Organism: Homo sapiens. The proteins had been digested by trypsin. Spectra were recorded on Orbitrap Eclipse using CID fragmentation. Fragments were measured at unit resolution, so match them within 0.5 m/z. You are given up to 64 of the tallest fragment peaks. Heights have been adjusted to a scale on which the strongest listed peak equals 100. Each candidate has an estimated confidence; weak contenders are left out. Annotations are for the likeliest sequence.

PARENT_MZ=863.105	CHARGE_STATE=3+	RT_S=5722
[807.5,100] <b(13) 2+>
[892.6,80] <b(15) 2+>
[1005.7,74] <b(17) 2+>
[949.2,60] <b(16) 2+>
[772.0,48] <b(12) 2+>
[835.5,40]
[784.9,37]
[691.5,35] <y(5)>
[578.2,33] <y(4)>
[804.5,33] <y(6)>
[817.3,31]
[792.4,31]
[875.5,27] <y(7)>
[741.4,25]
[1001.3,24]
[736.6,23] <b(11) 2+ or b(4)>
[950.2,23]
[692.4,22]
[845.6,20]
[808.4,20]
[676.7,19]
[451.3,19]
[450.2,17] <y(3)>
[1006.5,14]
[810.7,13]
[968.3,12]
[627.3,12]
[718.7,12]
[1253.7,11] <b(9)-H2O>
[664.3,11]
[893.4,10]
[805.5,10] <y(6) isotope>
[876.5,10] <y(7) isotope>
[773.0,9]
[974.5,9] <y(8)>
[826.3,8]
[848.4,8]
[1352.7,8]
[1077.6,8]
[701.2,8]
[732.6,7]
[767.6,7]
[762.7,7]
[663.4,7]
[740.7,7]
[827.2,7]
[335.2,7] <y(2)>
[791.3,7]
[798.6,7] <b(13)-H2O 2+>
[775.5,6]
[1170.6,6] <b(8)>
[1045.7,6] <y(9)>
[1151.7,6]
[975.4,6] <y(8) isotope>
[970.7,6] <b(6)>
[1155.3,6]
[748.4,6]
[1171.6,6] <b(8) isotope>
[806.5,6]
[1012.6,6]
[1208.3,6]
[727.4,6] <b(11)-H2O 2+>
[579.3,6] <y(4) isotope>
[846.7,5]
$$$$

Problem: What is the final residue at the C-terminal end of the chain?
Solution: Arginine, symbol R.

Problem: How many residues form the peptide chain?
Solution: 21 amino acid residues.

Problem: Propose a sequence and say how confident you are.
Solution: [TMTpro]-TSQDFSSLTEAAAVALIQDC[Carbamidomethyl]R
Conf.: confident